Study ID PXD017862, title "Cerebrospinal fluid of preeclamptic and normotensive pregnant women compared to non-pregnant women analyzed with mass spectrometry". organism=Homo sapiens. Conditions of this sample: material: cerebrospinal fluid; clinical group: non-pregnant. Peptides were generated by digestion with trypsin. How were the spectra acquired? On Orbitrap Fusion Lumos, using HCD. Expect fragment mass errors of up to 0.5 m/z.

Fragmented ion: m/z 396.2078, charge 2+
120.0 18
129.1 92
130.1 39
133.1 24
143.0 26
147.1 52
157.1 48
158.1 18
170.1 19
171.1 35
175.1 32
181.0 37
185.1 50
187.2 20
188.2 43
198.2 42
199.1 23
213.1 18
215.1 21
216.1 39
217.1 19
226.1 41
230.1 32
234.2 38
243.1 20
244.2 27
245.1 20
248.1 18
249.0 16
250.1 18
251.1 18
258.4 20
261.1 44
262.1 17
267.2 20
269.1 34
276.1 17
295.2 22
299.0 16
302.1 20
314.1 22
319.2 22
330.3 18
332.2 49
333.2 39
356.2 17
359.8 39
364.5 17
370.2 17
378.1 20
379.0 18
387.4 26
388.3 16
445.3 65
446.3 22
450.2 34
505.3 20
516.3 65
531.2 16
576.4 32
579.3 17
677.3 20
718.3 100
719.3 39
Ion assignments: 147.1 is y1, 261.1 is y2, 332.2 is y3, 445.3 is y4, 576.4 is y5, 677.3 is y6, 216.1 is b2, 531.2 is b5, 129.1 is y1-H2O, 244.2 is y2-NH3, 188.2 is a2, 319.2 is a3, 387.4 is prec-H2O(2+), 446.3 is y4 iso1
Likeliest peptide: NTMLANK
Confidence: 99%
Runners-up: n/a
Mods: none
Molecular formula: C32H58N10O11S
Calculated monoisotopic mass: 790.4007 Da
Mass error: +0.4 ppm
Backbone bonds with an ion: 6 of 6
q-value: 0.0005
Source protein: GDNF family receptor alpha-2 (GFRA2, O00451)
Species: Homo sapiens
Precursor neutral mass: 790.401 Da
Order not fixed by the main ion series: none